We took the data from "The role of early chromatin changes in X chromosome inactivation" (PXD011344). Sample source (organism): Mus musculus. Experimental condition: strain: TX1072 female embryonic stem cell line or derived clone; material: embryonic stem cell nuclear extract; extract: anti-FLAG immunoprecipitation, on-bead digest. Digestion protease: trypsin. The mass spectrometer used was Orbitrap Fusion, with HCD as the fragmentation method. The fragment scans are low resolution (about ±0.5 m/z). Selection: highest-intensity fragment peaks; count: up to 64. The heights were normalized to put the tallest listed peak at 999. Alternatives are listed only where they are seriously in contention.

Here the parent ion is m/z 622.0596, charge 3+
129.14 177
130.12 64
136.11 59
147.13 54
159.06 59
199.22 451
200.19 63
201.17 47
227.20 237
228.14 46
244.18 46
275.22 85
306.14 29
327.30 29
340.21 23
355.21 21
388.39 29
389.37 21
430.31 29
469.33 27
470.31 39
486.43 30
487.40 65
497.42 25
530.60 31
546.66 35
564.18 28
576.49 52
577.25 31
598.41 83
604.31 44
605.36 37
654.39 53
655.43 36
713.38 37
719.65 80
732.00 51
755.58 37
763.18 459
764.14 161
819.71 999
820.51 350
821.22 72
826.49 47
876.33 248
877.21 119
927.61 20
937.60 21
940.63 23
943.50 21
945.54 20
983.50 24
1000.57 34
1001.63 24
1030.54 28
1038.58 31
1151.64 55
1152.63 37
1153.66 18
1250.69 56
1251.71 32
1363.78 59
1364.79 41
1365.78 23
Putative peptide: ILISLRPQELVDVIKK
How sure: 0.99
Mods: none
Formula: C86H154N22O23
Calculated mass: 1863.1557 Da
Matched intensity: 55%
Backbone bonds with an ion: 9 of 15
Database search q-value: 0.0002
Protein's organism: Mus musculus
Stretches of unproven order: L5-Q8, E9-D12
Fragment ions:
m/z 129.14: y1-H2O
m/z 147.13: y1
m/z 199.22: a2
m/z 227.20: b2
m/z 275.22: y2
m/z 340.21: b3
m/z 388.39: y3
m/z 469.33: y4-H2O
m/z 470.31: y4-NH3
m/z 487.40: y4
m/z 719.65: y12++
m/z 763.18: y13++
m/z 819.71: y14++
m/z 876.33: y15++
m/z 943.50: y8